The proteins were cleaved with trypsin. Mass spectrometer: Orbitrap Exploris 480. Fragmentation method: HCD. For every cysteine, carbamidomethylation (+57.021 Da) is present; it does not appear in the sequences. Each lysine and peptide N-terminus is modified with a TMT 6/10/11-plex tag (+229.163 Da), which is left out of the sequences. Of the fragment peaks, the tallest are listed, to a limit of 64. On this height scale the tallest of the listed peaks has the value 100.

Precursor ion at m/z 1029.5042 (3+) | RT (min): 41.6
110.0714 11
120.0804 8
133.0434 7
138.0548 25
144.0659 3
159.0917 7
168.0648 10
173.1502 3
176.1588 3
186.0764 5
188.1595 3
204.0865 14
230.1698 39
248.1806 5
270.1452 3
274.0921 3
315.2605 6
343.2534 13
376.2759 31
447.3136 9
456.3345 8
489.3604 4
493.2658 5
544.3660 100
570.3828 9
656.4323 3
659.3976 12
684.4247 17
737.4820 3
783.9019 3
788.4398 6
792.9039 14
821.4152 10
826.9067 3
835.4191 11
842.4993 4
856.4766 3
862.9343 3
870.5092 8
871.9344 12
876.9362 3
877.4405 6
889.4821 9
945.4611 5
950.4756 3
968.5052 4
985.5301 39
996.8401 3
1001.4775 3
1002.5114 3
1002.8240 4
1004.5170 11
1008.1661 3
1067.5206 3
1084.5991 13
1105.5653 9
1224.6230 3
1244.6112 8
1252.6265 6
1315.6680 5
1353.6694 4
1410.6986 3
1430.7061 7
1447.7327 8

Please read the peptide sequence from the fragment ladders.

The precursor ion (m/z 1029.5042, charge 3+) has a neutral mass of 3085.491 Da.

y ladder, starting at 19.018 for water plus a proton, read from the C-terminus:
y1 376.2759: +357.2581 = K(+229.16)
y2 447.3136: +71.0377 = A
y3 544.3660: +97.0524 = P
y4 659.3976: +115.0316 = D
y5 788.4398: +129.0422 = E
y6 889.4821: +101.0423 = T
y7 1004.5170: +115.0349 = D
y8 1105.5653: +101.0483 = T
y9 1252.6265: +147.0612 = F
y10 1353.6694: +101.0429 = T
y11 1410.6986: +57.0292 = G
What remains between the final y ion and the whole peptide (MH+)? 1675.80 = a gap that this step does not resolve

b series, N-terminal end first, starting from the mass of a proton (1.007):
b1 343.2534: +342.2461 = L/I with the terminal +229.16
b2 456.3345: +113.0811 = L/I
b3 570.3828: +114.0483 = N
b4 684.4247: +114.0419 = N
b5 870.5092: +186.0845 = W
b6 985.5301: +115.0209 = D
b7 1084.5991: +99.0690 = V
b9 1315.6680: +231.0689 = tentatively A + C(+57.02), order unknown
b10 1430.7061: +115.0381 = D

The complement of y 1410.6986 lies 246.10 from b 1430.7061: tentatively M(+15.99) + V, order unknown

These singly charged ions give only part of the sequence: LLNNWDV{231.0689}D{246.10}GTFTDTEDPAK. Mass does not tell L from I, so L stands for either.

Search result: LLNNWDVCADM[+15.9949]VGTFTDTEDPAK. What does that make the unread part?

C[+57.0215]A weighs 231.068, for the gap of 231.0689.
M[+15.9949]V weighs 246.104, for the gap of 246.10.
Its calculated mass is 3085.478 Da, and the precursor gives 3085.491.

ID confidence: 99%
Labelled peaks:
376.2759 → y1+ +K
447.3136 → y2+ +A
544.3660 → y3+ +P
659.3976 → y4+ +D
788.4398 → y5+ +E
889.4821 → y6+ +T
1004.5170 → y7+ +D
1105.5653 → y8+ +T
1252.6265 → y9+ +F
1353.6694 → y10+ +T
1410.6986 → y11+ +G
343.2534 → b1+ +L
456.3345 → b2+ +L
570.3828 → b3+ +N
684.4247 → b4+ +N
870.5092 → b5+ +W
985.5301 → b6+ +D
1084.5991 → b7+ +V
1315.6680 → b9+ +CA
1430.7061 → b10+ +D
968.5052 → b6-NH3+
315.2605 → a1+
656.4323 → a4+
1008.1661 → parent-CH4SO+++
120.0804 → Imm-F
133.0434 → Imm-C(cam)
159.0917 → Imm-W
230.1698 → cleaved tag